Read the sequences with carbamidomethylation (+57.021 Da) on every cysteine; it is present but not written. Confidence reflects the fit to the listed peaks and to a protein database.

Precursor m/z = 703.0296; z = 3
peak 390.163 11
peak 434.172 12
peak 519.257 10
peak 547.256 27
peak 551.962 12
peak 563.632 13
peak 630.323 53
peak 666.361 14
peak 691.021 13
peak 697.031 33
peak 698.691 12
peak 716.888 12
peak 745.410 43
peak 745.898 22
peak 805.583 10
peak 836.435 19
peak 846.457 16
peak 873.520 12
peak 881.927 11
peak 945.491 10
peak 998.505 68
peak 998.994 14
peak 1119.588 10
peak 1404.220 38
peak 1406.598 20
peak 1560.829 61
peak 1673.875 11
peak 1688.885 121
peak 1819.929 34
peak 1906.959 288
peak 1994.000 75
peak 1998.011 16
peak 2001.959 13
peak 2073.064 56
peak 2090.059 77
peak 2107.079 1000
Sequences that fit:
1) LSSMQAGTK[hydroxyisobutyryl]EDLYLHSLK | 0.90
Modifications: hydroxyisobutyrylation on K9
Molecular formula: C92H151N23O31S
Calculated monoisotopic mass: 2106.0667 Da
Share of listed intensity explained: 76%
Bond coverage: 8 of 17
Protein match: Transcobalamin-2 (Tcn2, O88968)
Location: 60-77
Precursor neutral mass: 2106.067 Da
Order taken from the database: A6-G7, K9-D11, L12-K18
Peak assignments:
peak 390.163 11 (?)
peak 434.172 12 (int(SSMQ))
peak 519.257 10 (a5)
peak 547.256 27 (b5)
peak 551.962 12 (?)
peak 563.632 13 (?)
peak 630.323 53 (?)
peak 666.361 14 (y10^2)
peak 691.021 13 (?)
peak 697.031 33 (prec-18^3)
peak 698.691 12 (?)
peak 716.888 12 (y11^2)
peak 745.410 43 (?)
peak 745.898 22 (?)
peak 805.583 10 (?)
peak 836.435 19 (y14-17^2)
peak 846.457 16 (?)
peak 873.520 12 (y7)
peak 881.927 11 (?)
peak 945.491 10 (?)
peak 998.505 68 (?)
peak 998.994 14 (?)
peak 1119.588 10 (?)
peak 1404.220 38 (?)
peak 1406.598 20 (?)
peak 1560.829 61 (y13)
peak 1673.875 11 (?)
peak 1688.885 121 (y14)
peak 1819.929 34 (y15)
peak 1906.959 288 (y16)
peak 1994.000 75 (y17)
peak 1998.011 16 (?)
peak 2001.959 13 (?)
peak 2073.064 56 (?)
peak 2090.059 77 (?)
peak 2107.079 1000 (prec)

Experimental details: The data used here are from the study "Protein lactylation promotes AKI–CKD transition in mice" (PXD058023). The sample comes from Mus musculus. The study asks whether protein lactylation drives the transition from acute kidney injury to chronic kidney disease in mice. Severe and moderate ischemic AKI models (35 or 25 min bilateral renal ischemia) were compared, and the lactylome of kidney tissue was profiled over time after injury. The sample: material: kidney. Peptides were produced with trypsin as the protease. The mass spectrometer used for acquisition was timsTOF Pro. Charge deconvolution was applied to those fragments whose charge was readable.